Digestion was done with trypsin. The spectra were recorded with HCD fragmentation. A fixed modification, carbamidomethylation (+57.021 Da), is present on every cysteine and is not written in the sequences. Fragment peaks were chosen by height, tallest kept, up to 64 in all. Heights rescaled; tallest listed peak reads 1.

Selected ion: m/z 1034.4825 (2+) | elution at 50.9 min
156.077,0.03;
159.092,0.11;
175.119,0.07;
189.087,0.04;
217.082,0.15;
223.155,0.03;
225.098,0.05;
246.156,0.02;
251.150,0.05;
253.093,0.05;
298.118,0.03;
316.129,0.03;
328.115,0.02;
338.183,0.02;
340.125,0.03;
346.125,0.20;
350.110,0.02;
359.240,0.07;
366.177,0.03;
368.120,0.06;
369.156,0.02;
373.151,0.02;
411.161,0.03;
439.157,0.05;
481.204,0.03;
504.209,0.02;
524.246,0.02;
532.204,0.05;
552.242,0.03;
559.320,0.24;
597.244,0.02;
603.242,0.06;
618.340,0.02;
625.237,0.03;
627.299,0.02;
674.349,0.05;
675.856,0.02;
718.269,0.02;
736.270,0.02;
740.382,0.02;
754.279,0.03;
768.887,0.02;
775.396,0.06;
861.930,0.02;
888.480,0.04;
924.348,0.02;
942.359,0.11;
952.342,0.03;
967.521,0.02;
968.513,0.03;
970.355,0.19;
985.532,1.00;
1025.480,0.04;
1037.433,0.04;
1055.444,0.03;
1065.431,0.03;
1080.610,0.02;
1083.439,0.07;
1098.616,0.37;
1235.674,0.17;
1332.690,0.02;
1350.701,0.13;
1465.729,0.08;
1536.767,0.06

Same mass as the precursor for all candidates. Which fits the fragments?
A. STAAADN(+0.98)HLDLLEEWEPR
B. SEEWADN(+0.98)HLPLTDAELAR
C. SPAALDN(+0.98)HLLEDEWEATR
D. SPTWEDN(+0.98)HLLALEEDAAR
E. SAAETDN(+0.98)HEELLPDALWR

B, sequence SEEWADN(+0.98)HLPLTDAELAR. b and y ion matches: 2 for A, 24 for B, 1 for C, 2 for D and 1 for E.

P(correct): 99%
Assigned peaks: 159.092 [Imm-W]; 175.119 [y1+]; 189.087 [a2+]; 217.082 [b2+]; 223.155 [internal-HL-CO]; 225.098 [internal-N(+0.98)H-CO]; 246.156 [y2+]; 251.150 [internal-HL]; 253.093 [internal-N(+0.98)H]; 298.118 [internal-EW-H2O]; 316.129 [internal-EW]; 328.115 [b3-H2O+]; 346.125 [b3+]; 359.240 [y3+]; 366.177 [internal-N(+0.98)HL]; 368.120 [internal-DN(+0.98)H]; 373.151 [internal-WAD]; 439.157 [internal-ADN(+0.98)H]; 481.204 [internal-DN(+0.98)HL]; 504.209 [a4+]; 532.204 [b4+]; 559.320 [y5+]; 603.242 [b5+]; 618.340 [y11++]; 627.299 [internal-PLTDAE]; 674.349 [y6+]; 675.856 [y12++]; 718.269 [b6+]; 768.887 [y14++]; 775.396 [y7+]; 861.930 [y15++]; 888.480 [y8+]; 942.359 [a8+]; 952.342 [b8-H2O+]; 967.521 [y9-H2O+]; 968.513 [y9-NH3+]; 970.355 [b8+]; 985.532 [y9+]; 1025.480 [precursor-H2O++]; 1055.444 [a9+]; 1065.431 [b9-H2O+]; 1080.610 [y10-H2O+]; 1083.439 [b9+]; 1098.616 [y10+]; 1235.674 [y11+]; 1332.690 [y12-H2O+]; 1350.701 [y12+]; 1465.729 [y13+]; 1536.767 [y14+]